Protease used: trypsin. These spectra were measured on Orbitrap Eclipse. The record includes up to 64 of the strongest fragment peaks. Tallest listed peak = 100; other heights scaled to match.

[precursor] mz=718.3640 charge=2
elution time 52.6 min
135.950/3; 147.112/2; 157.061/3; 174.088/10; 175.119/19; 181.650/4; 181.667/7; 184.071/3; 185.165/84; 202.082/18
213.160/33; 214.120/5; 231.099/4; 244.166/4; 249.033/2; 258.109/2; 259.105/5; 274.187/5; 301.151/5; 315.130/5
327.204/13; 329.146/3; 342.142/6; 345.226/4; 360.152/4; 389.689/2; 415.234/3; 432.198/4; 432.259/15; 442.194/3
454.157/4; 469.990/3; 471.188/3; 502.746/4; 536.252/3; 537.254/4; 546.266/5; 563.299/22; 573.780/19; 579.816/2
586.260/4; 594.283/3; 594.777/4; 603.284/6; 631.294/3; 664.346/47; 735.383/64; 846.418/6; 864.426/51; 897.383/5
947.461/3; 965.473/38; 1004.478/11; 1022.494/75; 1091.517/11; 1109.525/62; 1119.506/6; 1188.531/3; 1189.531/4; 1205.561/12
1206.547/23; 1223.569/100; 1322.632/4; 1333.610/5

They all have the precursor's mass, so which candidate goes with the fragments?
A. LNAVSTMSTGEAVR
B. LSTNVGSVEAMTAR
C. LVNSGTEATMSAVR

C (LVNSGTEATMSAVR). Number of matched b and y ions: 5 for A, 3 for B and 17 for C.

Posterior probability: 99%
Peak annotations:
174.088	int(NS-CO)
175.119	y1
184.071	int(NS-H2O)
185.165	a2
202.082	int(NS)
213.160	b2
214.120	int(VN)
231.099	int(TE)
259.105	int(NSG)
274.187	y2
301.151	int(VNS)
327.204	b3
345.226	y3
360.152	int(NSGT)
415.234	y4-NH3
432.259	y4
502.746	y10-H2O^2+
546.266	y5-NH3
563.299	y5
603.284	y12-H2O^2+
664.346	y6
735.383	y7
846.418	y8-H2O
864.426	y8
947.461	y9-H2O
965.473	y9
1004.478	b10
1022.494	y10
1091.517	b11
1109.525	y11
1205.561	y12-H2O
1206.547	y12-NH3
1223.569	y12
1322.632	y13